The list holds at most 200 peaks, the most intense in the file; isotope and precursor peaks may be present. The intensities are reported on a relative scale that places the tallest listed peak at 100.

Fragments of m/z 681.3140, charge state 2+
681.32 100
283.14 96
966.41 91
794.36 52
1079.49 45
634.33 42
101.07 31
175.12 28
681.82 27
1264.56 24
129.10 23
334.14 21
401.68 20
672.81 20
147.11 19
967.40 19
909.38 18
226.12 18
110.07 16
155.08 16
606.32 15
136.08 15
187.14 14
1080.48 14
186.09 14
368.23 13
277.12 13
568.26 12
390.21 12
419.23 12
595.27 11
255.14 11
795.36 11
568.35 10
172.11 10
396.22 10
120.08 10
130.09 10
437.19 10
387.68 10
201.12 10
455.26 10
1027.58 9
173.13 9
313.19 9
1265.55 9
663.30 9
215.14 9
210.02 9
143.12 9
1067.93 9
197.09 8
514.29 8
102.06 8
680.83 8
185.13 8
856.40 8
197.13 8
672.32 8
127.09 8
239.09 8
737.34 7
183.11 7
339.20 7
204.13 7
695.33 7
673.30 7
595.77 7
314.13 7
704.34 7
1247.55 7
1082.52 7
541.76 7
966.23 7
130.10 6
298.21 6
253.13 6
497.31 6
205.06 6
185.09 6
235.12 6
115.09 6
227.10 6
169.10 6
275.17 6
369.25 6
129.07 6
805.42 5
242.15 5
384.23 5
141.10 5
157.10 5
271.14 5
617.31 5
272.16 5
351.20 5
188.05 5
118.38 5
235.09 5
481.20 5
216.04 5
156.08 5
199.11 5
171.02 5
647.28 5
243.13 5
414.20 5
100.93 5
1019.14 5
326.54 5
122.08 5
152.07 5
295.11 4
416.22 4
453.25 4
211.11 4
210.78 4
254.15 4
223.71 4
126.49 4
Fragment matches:
175.12: y(1) +R
390.21: y(3) +SQ
634.33: y(5) +PF
794.36: y(6) +C[Carbamidomethyl]
909.38: y(7) +D
966.41: y(8) +G
1079.49: y(9) +L
1264.56: y(11) +GQ
155.08: b(2) +PG
283.14: b(3) +Q
396.22: b(4) +L
617.31: y(5)-17
595.27: y(10)-18^2
1247.55: y(11)-17
127.09: a(2)
255.14: a(3)
368.23: a(4)
672.81: prec-17^2
681.32: prec^2
186.09: int GQ
242.15: int QL
414.20: int QLGD
101.07: immonium Q
120.08: immonium F
595.77: y(10)-18^2 isotope
681.82: prec^2 isotope
795.36: y(6) isotope
Assignment: PGQLGDC[Carbamidomethyl]PFSQR
Assignment confidence: 99%
Other possibilities: none
PTMs: carbamidomethylation on C7 | Explained intensity: 49% | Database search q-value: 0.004

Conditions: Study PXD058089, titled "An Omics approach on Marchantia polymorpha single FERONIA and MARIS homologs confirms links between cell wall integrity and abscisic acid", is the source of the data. Derived from Marchantia polymorpha. Sample details: run type: fraction series; material: thallus with rhizoids; pooled conditions: Tak-1, Tak-2, Mpfer-1, Mpmri-1; extract: strong cation exchange fractionation; fraction: SCX fraction 6. Proteins were subjected to digestion with trypsin. Peptides were fragmented with HCD and the spectra were recorded on Q Exactive Plus.